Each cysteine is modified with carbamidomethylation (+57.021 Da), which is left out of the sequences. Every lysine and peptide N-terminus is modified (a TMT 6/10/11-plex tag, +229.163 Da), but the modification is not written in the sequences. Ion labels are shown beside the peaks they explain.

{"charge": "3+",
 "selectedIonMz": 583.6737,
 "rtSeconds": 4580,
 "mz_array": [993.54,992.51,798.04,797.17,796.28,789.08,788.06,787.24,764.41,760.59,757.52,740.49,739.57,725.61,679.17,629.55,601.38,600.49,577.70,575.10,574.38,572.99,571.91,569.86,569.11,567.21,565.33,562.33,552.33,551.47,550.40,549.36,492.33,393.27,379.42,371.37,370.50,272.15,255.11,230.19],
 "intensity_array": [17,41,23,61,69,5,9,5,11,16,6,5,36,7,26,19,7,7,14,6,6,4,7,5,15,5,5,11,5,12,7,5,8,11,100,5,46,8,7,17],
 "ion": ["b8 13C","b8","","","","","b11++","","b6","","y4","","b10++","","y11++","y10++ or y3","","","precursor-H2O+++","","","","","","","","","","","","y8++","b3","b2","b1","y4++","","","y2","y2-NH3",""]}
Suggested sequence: YVGTGGIDQKPR
P(correct): 0.99
PTMs: only the fixed ones; Formula: C72[13C]8H131N19[15N]2O22; Calculated mass: 1747.9987 Da; Precursor mass error: +0.3 ppm; Backbone bonds with an ion: 8 of 11; Protein: Cell surface hyaluronidase CEMIP2 (CEMIP2, Q9UHN6); Observed mass: 1747.999 Da

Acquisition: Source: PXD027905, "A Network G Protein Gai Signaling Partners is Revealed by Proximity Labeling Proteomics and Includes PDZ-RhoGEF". The sample material stems from Homo sapiens. Enzymatic digestion was performed using trypsin. Note that the data were acquired on Orbitrap Fusion with CID fragmentation. Fragment m/z values are accurate only to about 0.5.